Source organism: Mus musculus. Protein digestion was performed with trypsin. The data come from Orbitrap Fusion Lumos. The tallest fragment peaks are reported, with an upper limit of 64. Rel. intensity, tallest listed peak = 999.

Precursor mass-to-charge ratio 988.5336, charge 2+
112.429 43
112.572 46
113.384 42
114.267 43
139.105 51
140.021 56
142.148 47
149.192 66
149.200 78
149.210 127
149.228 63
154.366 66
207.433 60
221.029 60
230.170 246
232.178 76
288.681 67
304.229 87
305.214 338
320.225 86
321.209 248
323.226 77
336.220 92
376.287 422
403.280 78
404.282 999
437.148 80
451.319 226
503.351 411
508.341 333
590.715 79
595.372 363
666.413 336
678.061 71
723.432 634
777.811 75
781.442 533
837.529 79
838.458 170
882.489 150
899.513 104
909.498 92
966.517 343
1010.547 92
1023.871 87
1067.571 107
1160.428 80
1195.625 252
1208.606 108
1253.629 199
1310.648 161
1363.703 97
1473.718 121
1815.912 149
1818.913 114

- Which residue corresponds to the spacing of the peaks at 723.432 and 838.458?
  For a gap of 115.026, the match is aspartate (D), with residue mass 115.027.

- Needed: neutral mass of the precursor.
  Neutral mass: 1975.053 Da; formula: (m/z − 1.00728) × 2.

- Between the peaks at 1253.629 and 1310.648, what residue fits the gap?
  Here the gap is 57.019, a match for glycine (G) with its residue mass of 57.021.

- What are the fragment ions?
  m/z 404.282: b1
m/z 723.432: y5
m/z 781.442: b4
m/z 376.287: a1
m/z 503.351: b2
m/z 595.372: y3
m/z 966.517: y8
m/z 305.214: intact tag
m/z 666.413: b3
m/z 508.341: y2
m/z 1195.625: y10
m/z 451.319: y1
m/z 1253.629: b9
m/z 838.458: y6
m/z 1310.648: b10
m/z 882.489: b5
m/z 1473.718: y12
m/z 1067.571: b7
m/z 1010.547: b6
m/z 909.498: y7

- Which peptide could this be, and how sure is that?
    (tmtpro)-VVYDTQGADGASGK(tmtpro), 0.99

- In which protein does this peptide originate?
  Ras-related protein Rab-27B (Rab27b, Q99P58), residues 51 to 64.